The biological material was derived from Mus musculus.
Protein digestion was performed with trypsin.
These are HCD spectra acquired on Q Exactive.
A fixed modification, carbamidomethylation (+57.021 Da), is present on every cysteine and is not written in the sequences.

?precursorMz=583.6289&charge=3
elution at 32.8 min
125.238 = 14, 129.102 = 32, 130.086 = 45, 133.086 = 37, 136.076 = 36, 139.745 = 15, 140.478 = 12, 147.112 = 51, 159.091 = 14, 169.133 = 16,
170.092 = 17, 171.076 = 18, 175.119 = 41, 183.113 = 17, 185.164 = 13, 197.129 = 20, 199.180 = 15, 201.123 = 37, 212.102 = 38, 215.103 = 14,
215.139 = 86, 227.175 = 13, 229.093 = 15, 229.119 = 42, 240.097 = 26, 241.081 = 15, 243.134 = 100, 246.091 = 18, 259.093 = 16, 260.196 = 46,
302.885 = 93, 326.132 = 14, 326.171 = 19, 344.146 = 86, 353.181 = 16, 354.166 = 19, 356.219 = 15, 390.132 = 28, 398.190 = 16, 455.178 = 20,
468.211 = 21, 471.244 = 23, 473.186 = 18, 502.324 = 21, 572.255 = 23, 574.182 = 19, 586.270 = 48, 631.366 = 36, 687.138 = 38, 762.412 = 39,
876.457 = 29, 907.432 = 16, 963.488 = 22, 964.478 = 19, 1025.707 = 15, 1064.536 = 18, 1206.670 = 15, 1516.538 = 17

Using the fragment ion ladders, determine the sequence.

Charge 3+ and m/z 583.6289 put the neutral mass of the precursor at 1747.865 Da.

y ladder from the C-terminus, baseline water + proton = 19.018:
y1 147.112: +128.094 = K
y2 260.196: +113.084 = L/I
y4 502.324: +242.128 = perhaps E + L/I, or K + N (order unknown)
y5 631.366: +129.042 = E
y6 762.412: +131.046 = M
y7 876.457: +114.045 = N
y8 963.488: +87.031 = S
y9 1064.536: +101.048 = T
From the final y ion to the whole peptide (MH+): 684.34 = an unread stretch

b ions in order from the N-terminus, measured from a proton (1.007):
b2 243.134: +242.127 = perhaps E + L/I, or K + N (order unknown)
b3 356.219: +113.085 = L/I
b4 471.244: +115.025 = D
b5 586.270: +115.026 = D

Joining the ladders at b 586.270 and y 1064.536: 99.07 = V

The steps fix <242.127>LDDVTSNME<242.128>LK, where a mass stands for residues that they leave open. Any L could be I.

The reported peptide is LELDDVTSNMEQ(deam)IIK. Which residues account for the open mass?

- LE: calculated 242.127, observed 242.127
- Q(deam)I: calculated 242.127, observed 242.128
The whole peptide comes to 1747.855 Da, against 1747.865 measured.

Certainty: near certain
Fragment ions: 129.102 y1-H2O, 130.086 y1-NH3, 147.112 y1, 215.139 a2, 243.134 b2, 260.196 y2, 344.146 int LDD, 356.219 b3, 390.132 int MEQ(deam), 471.244 b4, 473.186 int ELDD, 502.324 y4, 586.270 b5, 631.366 y5, 762.412 y6, 876.457 y7, 963.488 y8, 1064.536 y9